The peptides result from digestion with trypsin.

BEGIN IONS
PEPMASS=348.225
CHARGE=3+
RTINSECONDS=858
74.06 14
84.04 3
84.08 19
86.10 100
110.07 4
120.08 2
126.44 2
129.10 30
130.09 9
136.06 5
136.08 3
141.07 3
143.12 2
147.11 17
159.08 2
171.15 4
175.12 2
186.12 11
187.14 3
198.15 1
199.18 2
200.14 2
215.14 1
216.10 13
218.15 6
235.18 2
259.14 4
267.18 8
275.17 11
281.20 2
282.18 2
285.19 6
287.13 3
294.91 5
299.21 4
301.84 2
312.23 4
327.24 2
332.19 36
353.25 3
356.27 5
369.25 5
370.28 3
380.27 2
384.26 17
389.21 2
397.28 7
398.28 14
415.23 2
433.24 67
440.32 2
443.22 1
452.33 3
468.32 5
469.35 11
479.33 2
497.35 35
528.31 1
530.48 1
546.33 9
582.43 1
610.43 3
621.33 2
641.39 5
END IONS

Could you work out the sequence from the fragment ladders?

Since the precursor at m/z 348.225 has charge 3+, its neutral mass is 1041.653 Da.

With water plus a proton (19.018) as the starting point, the y ladder from the C-terminus reads:
y1 147.11: +128.09 = K
y2 218.15: +71.04 = A
y3 275.17: +57.02 = G
y4 332.19: +57.02 = G
y5 433.24: +101.05 = T
y6 546.33: +113.09 = L/I
Gap from the last y ion to MH+: 496.33 = a gap that this step does not resolve

b series (read from the N-terminus; start 1.007, a proton):
b2 186.12: +185.11 = perhaps G + K (order unknown)
b3 285.19: +99.07 = V
b4 384.26: +99.07 = V
b5 497.35: +113.09 = L/I
b6 610.43: +113.08 = L/I

Combined: (185.11 Da)VVLLTGGAK. These steps give only the mass of each gap. Leu and Ile weigh the same, so both are written L.

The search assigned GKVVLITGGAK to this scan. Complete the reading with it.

185.11 = GK (calculated 185.116)
Calculated mass 1041.655 Da; observed 1041.653 Da.

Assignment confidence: firm, 99%
Fragment assignments: 74.06 y1^2+, 84.08 imm. K-NH3, 86.10 imm. L/I, 129.10 y1-H2O, 130.09 y1-NH3, 141.07 int TG-H2O, 147.11 y1, 159.08 int TG, 186.12 b2, 187.14 int IT-CO, 200.14 y2-H2O, 215.14 int IT, 216.10 int TGG, 218.15 y2, 267.18 b3-H2O, 275.17 y3, 285.19 b3, 287.13 int TGGA, 312.23 int VVL, 327.24 int KVV, 332.19 y4, 356.27 a4, 384.26 b4, 415.23 y5-H2O, 433.24 y5, 440.32 int KVVL, 469.35 a5, 479.33 b5-H2O, 497.35 b5, 528.31 y6-H2O, 546.33 y6, 582.43 a6, 610.43 b6, 641.39 y7-H2O